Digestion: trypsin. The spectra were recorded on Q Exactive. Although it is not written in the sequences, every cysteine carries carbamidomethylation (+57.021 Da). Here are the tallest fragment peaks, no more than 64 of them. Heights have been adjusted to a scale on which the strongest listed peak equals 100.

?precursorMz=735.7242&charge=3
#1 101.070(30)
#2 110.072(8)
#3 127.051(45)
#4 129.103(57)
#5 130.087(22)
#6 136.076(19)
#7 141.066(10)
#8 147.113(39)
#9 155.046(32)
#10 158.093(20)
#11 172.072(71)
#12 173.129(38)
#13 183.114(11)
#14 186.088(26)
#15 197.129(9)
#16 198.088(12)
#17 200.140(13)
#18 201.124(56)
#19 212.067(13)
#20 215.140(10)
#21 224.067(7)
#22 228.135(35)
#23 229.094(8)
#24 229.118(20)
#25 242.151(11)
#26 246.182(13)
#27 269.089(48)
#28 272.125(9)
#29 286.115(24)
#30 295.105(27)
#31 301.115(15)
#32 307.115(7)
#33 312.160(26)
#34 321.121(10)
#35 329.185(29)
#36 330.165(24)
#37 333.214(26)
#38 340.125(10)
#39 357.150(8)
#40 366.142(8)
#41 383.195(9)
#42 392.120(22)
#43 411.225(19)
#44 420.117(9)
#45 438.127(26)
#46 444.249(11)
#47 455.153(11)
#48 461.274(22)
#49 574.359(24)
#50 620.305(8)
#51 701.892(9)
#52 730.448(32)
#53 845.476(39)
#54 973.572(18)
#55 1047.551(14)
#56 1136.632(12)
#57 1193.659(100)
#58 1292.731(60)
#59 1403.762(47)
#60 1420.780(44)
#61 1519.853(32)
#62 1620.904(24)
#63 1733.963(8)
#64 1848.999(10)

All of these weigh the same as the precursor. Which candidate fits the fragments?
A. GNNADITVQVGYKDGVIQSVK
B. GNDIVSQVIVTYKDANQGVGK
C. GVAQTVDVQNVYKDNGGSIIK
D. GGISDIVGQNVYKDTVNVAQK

A, that is, GNNADITVQVGYKDGVIQSVK.

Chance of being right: 0.99
Marked peaks: {"101.070": "imm. Q", "129.103": "y1-H2O", "130.087": "y1-NH3", "136.076": "imm. Y", "147.113": "y1", "155.046": "b2-NH3", "158.093": "int(NA-CO)", "172.072": "b2", "173.129": "int(TV-CO)", "183.114": "int(TV-H2O)", "186.088": "int(NA)", "197.129": "int(IT-H2O)", "200.140": "int(VQ-CO)", "201.124": "int(TV)", "215.140": "int(IT)", "228.135": "int(VQ)", "229.094": "int(NN)", "229.118": "int(DI)", "242.151": "int(IQ)", "246.182": "y2", "269.089": "b3-NH3", "272.125": "int(DGV)", "286.115": "b3", "301.115": "int(NAD)", "329.185": "int(TVQ)", "330.165": "int(DIT)", "333.214": "y3", "340.125": "b4-NH3", "357.150": "b4", "444.249": "y4-NH3", "455.153": "b5-NH3", "461.274": "y4", "574.359": "y5", "701.892": "y13-H2O++", "730.448": "y7", "845.476": "y8", "973.572": "y9", "1136.632": "y10", "1193.659": "y11", "1292.731": "y12", "1403.762": "y13-NH3", "1420.780": "y13", "1519.853": "y14", "1620.904": "y15", "1733.963": "y16", "1848.999": "y17"}